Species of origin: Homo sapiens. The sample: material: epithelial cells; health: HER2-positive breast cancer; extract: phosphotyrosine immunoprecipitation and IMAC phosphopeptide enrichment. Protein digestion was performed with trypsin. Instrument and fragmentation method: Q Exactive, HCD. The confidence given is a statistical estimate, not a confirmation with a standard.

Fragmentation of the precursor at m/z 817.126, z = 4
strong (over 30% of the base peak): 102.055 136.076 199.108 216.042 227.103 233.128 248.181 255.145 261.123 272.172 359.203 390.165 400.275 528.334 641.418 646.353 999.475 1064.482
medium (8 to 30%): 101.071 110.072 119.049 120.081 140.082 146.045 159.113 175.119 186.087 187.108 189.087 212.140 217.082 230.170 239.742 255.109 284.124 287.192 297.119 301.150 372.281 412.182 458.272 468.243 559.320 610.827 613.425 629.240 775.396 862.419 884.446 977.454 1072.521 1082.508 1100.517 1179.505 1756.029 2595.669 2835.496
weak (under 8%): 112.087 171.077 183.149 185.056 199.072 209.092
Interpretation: [+229.1629]-GIQLY[+79.9663]DTPYEPEGQSVDSDSESTVSPR - very strong
Chemical formula: C133[13C]4H211N33[15N]O56P
Explained intensity: 85%
Backbone bonds with an ion: 18 of 26
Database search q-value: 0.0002
From protein: SH2 domain-containing adapter protein B (SHB, Q15464)
Residues: 293-319
Annotated peaks: 101.071 is Q immonium, 102.055 is E immonium, 112.087 is R-NH3 immonium, 136.076 is Y immonium, 159.113 is internal SV-CO, 171.077 is internal ST-H2O, 175.119 is y1, 186.087 is internal GQ, 187.108 is internal SV, 189.087 is internal ST, 199.072 is internal DT-H2O, 199.108 is internal TP, 209.092 is internal EP-H2O, 216.042 is Y(ph) immonium, 217.082 is internal DT, 227.103 is internal EP, 230.170 is tag ion, 233.128 is internal PY-CO, 255.145 is y2-NH3, 261.123 is internal PY, 272.172 is y2, 284.124 is internal PEG, 287.192 is b1, 359.203 is y3, 372.281 is a2, 390.165 is internal PYE, 400.275 is b2, 412.182 is internal PEGQ, 458.272 is y4, 528.334 is b3, 559.320 is y5, 613.425 is a4, 641.418 is b4, 646.353 is y6, 775.396 is y7, 862.419 is y8, 884.446 is b5, 977.454 is y9, 999.475 is b6, 1064.482 is y10, 1072.521 is a7, 1082.508 is b7-H2O, 1100.517 is b7, 1179.505 is y11